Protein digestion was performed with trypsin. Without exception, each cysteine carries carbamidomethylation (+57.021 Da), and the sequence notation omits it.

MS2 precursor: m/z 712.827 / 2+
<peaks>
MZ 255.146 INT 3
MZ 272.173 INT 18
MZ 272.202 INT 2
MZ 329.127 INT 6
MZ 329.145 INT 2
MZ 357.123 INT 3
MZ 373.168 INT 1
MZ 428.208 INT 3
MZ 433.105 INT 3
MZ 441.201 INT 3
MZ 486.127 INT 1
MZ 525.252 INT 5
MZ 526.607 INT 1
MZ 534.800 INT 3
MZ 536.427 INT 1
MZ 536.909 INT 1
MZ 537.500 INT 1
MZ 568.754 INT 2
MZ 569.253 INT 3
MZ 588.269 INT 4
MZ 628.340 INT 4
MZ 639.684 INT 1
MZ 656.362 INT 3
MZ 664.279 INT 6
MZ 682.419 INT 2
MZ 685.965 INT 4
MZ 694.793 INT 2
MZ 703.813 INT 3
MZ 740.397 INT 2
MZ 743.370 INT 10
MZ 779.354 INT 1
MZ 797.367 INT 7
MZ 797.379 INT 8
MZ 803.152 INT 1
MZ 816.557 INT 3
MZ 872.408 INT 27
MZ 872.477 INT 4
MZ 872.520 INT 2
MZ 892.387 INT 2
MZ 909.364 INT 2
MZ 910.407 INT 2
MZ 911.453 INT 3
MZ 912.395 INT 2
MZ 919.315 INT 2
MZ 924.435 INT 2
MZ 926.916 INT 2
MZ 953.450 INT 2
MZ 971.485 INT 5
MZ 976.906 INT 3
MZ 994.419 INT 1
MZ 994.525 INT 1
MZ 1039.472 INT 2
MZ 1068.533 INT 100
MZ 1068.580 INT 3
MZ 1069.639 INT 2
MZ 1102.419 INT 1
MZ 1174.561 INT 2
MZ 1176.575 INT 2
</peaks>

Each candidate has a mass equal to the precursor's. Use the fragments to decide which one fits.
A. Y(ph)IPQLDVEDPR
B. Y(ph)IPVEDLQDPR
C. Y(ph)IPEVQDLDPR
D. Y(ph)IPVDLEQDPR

B
Matching b and y ions: 4 for A, 8 for B, 5 for C and 6 for D.

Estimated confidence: 99%
Explained peaks:
- y2-NH3, 255.15
- y2, 272.17
- a2, 329.13
- b2, 357.12
- internal PVED, 441.20
- y5, 628.34
- b5-H2O, 664.28
- precursor-H2O^2+, 703.81
- y6, 743.37
- y7, 872.41
- b7-H2O, 892.39
- b7, 910.41
- y8, 971.49
- y9, 1068.53